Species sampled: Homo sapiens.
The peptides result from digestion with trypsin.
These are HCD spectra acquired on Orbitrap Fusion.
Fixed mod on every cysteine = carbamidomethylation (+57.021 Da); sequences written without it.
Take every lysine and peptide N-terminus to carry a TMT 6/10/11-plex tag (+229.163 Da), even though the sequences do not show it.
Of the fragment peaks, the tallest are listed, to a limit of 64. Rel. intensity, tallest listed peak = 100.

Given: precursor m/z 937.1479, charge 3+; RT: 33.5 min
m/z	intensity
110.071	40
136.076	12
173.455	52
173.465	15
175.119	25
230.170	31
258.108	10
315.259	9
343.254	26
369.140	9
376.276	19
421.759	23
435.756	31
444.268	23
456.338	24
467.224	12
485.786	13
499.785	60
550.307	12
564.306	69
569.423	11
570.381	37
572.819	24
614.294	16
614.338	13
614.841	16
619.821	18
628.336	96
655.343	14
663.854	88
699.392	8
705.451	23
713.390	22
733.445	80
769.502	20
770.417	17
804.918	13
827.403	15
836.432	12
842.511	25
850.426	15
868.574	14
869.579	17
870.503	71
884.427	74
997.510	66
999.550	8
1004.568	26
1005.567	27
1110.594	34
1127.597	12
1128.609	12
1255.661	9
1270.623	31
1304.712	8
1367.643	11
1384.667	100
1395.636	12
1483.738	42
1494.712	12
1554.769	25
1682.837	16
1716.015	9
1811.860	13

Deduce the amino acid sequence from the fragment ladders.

Precursor neutral mass is 2808.422 Da (m/z 937.1479, charge state 3+).

y-ion series, C-terminus onward, starting at 19.018 (water plus a proton):
y1 175.119: +156.101 = R
y3 467.224: +292.105 = a gap consistent with E + Y
y4 614.294: +147.070 = F
y6 827.403: +213.109 = a gap consistent with G + R, or N + V
y7 884.427: +57.024 = G
y8 997.510: +113.083 = L/I
y9 1110.594: +113.084 = L/I
y10 1270.623: +160.029 = C(+57.02)
y11 1384.667: +114.044 = N
y12 1483.738: +99.071 = V
y13 1554.769: +71.031 = A
y14 1682.837: +128.068 = Q
y15 1811.860: +129.023 = E
From the final y ion to the whole peptide (MH+): 997.57 = a gap (residues unknown)

Here is the b series, read from the N-terminus and starting from a proton (1.007):
b1 343.254: +342.247 = L/I with the terminal +229.16
b2 456.338: +113.084 = L/I
b3 570.381: +114.043 = N
b4 733.445: +163.064 = Y
b5 870.503: +137.058 = H
b7 1127.597: +257.094 = a gap consistent with C(+57.02) + P, or E + Q
b8 1255.661: +128.064 = Q

b 870.503 plus y 1811.860 differs from the neutral mass plus two protons by 128.07 = Q

Together the steps give LLNYHQEQAVNCLLG[213.109 Da]F[292.105 Da]R, with each open stretch written as its mass. L is written for L/I.

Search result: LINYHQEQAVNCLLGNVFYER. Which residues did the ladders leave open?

- NV: calculated 213.111, observed 213.109
- YE: calculated 292.106, observed 292.105
Peptide mass: 2808.422 Da (calculated).

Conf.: 99%
Explained peaks:
m/z 110.071: Imm-H
m/z 136.076: Imm-Y
m/z 175.119: y1
m/z 230.170: tag ion
m/z 258.108: int QE
m/z 315.259: a1
m/z 343.254: b1
m/z 435.756: b5^2+
m/z 456.338: b2
m/z 467.224: y3
m/z 499.785: b6^2+
m/z 564.306: b7^2+
m/z 570.381: b3
m/z 614.294: y4
m/z 619.821: b8-NH3^2+
m/z 628.336: b8^2+
m/z 655.343: b9-NH3^2+
m/z 663.854: b9^2+
m/z 705.451: a4
m/z 713.390: b10^2+
m/z 733.445: b4
m/z 770.417: b11^2+
m/z 827.403: y6
m/z 842.511: a5
m/z 850.426: b12^2+
m/z 870.503: b5
m/z 884.427: y7
m/z 997.510: y8
m/z 1110.594: y9
m/z 1127.597: b7
m/z 1128.609: b7 M+1
m/z 1255.661: b8
m/z 1270.623: y10
m/z 1367.643: y11-NH3
m/z 1384.667: y11
m/z 1483.738: y12
m/z 1554.769: y13
m/z 1682.837: y14
m/z 1811.860: y15